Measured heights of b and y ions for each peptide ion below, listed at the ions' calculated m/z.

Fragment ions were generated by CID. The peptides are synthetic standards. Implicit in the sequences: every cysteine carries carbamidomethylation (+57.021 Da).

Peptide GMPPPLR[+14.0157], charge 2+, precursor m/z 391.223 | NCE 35
<peaks>
189.069(4%) "b2";
286.122(1%) "b3";
297.192(100%) "y5^2+";
362.712(1%) "y6^2+";
383.175(3%) "b4";
496.324(2%) "y4";
593.377(9%) "y5"
</peaks>

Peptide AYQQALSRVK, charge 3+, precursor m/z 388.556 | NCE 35
<peaks>
235.108(10%) "b2";
337.221(1%) "y6^2+";
363.166(1%) "b3";
401.251(8%) "y7^2+";
465.280(100%) "y8^2+";
489.314(1%) "y4";
546.812(11%) "y9^2+"
</peaks>

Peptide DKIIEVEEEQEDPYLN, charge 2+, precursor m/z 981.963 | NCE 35
<peaks>
357.213(5%) "b3";
409.208(2%) "y3";
470.297(17%) "b4";
506.261(34%) "y4";
599.340(18%) "b5";
607.301(2%) "b10^2+";
621.288(13%) "y5";
698.408(59%) "b6";
729.336(5%) "b12^2+";
750.330(6%) "y6";
777.862(8%) "b13^2+";
827.451(37%) "b7";
859.394(40%) "b14^2+";
878.389(23%) "y7";
915.936(100%) "b15^2+";
924.449(18%) "y15^2+";
956.494(26%) "b8";
1007.432(12%) "y8";
1085.536(44%) "b9";
1136.474(26%) "y9";
1213.595(20%) "b10";
1265.517(43%) "y10";
1342.637(40%) "b11";
1364.585(16%) "y11";
1457.664(90%) "b12";
1493.628(20%) "y12";
1554.717(3%) "b13";
1606.712(4%) "y13";
1717.780(9%) "b14";
1719.796(3%) "y14"
</peaks>

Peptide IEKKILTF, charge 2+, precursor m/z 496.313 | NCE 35
<peaks>
166.086(9%) "y1";
243.134(25%) "b2";
267.134(21%) "y2";
363.250(3%) "b6^2+";
371.229(3%) "b3";
375.250(20%) "y6^2+";
380.218(4%) "y3";
413.773(30%) "b7^2+";
439.771(17%) "y7^2+";
499.324(2%) "b4";
612.408(16%) "b5";
621.397(28%) "y5";
725.492(29%) "b6";
749.492(100%) "y6";
826.540(13%) "b7";
878.535(17%) "y7"
</peaks>